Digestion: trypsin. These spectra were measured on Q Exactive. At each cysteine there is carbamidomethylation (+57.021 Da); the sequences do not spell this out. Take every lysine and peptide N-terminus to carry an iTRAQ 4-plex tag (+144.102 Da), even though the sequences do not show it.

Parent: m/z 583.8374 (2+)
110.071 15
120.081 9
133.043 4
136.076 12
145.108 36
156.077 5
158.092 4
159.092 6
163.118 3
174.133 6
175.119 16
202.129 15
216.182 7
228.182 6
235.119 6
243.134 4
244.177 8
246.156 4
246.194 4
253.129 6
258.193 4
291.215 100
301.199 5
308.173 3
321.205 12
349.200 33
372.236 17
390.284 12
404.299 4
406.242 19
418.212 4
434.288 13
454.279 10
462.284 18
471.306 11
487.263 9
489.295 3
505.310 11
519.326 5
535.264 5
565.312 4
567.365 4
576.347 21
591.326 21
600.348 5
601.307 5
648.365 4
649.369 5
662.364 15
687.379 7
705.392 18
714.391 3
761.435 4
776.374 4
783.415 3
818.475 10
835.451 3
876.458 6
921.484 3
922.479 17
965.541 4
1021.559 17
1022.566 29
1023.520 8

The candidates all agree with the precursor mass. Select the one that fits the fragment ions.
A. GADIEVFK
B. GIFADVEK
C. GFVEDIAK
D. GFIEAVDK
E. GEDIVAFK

D, i.e. GFIEAVDK. Matching b and y ions: 4 for A, 7 for B, 6 for C, 14 for D and 4 for E.

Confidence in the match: 99%
Annotated peaks: [(291.215, "y1 +K"), (406.242, "y2 +D"), (505.310, "y3 +V"), (576.347, "y4 +A"), (705.392, "y5 +E"), (818.475, "y6 +I"), (965.541, "y7 +F"), (202.129, "b1 +G"), (349.200, "b2 +F"), (462.284, "b3 +I"), (591.326, "b4 +E"), (662.364, "b5 +A"), (761.435, "b6 +V"), (876.458, "b7 +D"), (687.379, "y5-H2O"), (321.205, "a2"), (434.288, "a3"), (243.134, "int(IE)"), (120.081, "imm F"), (145.108, "cleaved tag")]